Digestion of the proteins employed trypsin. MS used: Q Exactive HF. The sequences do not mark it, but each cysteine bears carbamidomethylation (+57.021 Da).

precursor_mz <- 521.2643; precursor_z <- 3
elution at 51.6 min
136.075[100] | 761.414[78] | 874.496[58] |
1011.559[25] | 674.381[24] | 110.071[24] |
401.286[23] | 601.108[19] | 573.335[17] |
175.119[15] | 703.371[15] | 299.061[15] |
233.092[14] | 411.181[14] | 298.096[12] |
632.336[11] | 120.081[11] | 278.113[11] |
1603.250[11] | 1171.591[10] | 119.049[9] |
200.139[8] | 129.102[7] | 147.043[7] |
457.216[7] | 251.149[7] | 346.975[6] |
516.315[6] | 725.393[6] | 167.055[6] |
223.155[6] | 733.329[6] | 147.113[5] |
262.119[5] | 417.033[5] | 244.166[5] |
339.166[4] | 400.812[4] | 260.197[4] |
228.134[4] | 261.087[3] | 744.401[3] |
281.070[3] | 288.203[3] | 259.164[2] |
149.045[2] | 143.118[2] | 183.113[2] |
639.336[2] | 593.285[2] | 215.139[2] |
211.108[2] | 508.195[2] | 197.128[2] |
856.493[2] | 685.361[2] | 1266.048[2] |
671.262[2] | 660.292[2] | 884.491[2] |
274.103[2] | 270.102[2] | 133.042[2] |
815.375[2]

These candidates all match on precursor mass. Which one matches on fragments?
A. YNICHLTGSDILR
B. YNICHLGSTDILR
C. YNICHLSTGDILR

Final answer: C, YNICHLSTGDILR. b and y ions matched in the spectrum: 9 for A, 9 for B and 11 for C.

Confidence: 99%
Peaks accounted for: 136.075 is Imm-Y | 761.414 is y7 | 874.496 is y8 | 1011.559 is y9 | 674.381 is y6 | 110.071 is Imm-H | 401.286 is y3 | 573.335 is y5 | 175.119 is y1 | 411.181 is int(ICH) | 298.096 is int(CH) | 278.113 is b2 | 1171.591 is y10 | 200.139 is int(NI-CO) | 251.149 is int(HL) | 516.315 is y4 | 223.155 is int(HL-CO) | 228.134 is int(NI) | 261.087 is b2-NH3 | 288.203 is y2 | 856.493 is y8-H2O | 671.262 is b5-NH3 | 274.103 is int(TGD) | 270.102 is int(CH-CO) | 133.042 is Imm-C(cam)